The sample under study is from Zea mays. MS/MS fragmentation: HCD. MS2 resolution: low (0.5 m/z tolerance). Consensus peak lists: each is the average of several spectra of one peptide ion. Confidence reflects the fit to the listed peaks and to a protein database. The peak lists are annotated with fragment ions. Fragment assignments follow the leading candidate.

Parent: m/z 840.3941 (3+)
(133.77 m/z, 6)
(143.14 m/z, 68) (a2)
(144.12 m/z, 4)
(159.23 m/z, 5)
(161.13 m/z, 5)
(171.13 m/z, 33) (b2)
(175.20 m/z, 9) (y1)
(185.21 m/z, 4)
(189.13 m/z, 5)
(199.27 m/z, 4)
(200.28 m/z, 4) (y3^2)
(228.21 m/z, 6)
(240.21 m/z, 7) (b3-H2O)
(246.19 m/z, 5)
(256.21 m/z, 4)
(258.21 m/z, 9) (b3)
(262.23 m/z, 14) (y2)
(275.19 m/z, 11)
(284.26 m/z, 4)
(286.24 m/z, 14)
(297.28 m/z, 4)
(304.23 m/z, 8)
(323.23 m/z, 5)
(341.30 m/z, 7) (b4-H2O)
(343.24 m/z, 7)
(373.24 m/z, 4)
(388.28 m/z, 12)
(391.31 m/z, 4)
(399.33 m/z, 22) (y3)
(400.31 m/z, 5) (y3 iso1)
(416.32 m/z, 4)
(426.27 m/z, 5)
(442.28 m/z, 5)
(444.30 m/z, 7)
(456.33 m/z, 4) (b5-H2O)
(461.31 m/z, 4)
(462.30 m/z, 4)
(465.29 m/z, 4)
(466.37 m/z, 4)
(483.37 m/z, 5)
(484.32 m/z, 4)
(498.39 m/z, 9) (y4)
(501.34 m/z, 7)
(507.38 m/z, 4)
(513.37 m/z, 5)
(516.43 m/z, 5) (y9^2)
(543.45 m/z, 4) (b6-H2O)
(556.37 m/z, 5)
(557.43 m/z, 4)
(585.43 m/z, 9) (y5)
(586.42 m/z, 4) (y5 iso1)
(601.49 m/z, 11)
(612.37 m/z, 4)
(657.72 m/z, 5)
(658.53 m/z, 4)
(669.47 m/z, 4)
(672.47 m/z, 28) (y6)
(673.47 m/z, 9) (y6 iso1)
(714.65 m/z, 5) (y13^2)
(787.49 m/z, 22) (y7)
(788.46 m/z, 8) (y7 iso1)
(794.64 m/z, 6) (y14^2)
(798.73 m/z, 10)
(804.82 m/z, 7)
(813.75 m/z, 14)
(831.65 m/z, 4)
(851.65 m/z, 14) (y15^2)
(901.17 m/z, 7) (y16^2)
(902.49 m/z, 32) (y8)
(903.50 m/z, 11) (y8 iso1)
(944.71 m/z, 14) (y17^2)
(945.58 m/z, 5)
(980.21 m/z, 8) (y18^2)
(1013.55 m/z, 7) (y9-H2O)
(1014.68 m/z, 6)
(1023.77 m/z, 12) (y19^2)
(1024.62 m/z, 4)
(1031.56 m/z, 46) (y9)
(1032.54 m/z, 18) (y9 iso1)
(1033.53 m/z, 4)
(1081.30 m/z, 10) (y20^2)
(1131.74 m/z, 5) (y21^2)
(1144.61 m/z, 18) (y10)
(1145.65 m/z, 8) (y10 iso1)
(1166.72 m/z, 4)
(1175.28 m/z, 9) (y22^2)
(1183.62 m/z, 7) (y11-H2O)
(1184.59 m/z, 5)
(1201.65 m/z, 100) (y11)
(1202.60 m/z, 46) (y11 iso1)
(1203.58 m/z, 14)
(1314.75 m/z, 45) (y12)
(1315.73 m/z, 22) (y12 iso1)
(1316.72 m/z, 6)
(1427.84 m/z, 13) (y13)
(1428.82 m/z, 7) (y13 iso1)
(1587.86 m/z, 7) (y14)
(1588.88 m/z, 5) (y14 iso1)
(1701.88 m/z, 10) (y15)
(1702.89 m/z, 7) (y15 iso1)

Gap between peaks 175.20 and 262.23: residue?
Delta = 87.03; match: serine (S) (residue mass 87.03).

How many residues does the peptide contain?
Length: 24 residues.

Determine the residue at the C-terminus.
The residue is arginine (R).

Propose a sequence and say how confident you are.
1) GISTDSASVNC[Carbamidomethyl]LLGLEDDSSVHSR - near certain, 99%